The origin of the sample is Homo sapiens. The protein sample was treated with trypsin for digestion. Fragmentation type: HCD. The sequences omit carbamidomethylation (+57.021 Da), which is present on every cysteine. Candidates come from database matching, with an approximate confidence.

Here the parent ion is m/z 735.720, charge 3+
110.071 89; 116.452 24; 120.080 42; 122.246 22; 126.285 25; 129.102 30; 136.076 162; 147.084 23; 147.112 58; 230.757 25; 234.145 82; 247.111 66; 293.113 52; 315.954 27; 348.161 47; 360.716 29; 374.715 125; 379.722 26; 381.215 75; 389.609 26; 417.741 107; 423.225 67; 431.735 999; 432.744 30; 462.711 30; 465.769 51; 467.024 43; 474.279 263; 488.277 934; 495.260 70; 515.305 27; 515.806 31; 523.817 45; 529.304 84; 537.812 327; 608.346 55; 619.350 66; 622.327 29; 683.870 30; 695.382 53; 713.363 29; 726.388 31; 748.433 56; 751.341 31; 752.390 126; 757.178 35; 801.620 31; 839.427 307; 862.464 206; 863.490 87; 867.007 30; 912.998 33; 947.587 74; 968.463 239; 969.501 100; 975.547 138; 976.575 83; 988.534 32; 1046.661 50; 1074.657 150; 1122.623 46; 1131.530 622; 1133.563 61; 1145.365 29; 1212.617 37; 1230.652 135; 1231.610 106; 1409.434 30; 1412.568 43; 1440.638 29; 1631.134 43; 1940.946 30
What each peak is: 110.071: Imm-H, 120.080: Imm-F, 129.102: y1-H2O, 136.076: Imm-Y, 147.112: y1, 234.145: y2, 293.113: internal-YE, 374.715: b6++, 381.215: y3, 423.225: b7-NH3++, 431.735: b7++, 488.277: b8++, 495.260: y4, 529.304: b9-NH3++, 537.812: b9++, 608.346: y5, 619.350: b10++, 683.870: b11++, 695.382: y6, 748.433: b6, 752.390: y7, 839.427: y8, 862.464: b7, 968.463: y9, 969.501: y17-NH3++, 975.547: b8, 1131.530: y10
Match: HLRVNQNLVYESGSLNFSK (99%)
Modifications: none; Chemical formula: C97H153N29O30; Monoisotopic mass: 2204.1338 Da; Matched intensity: 69%; Bonds covered: 13 of 18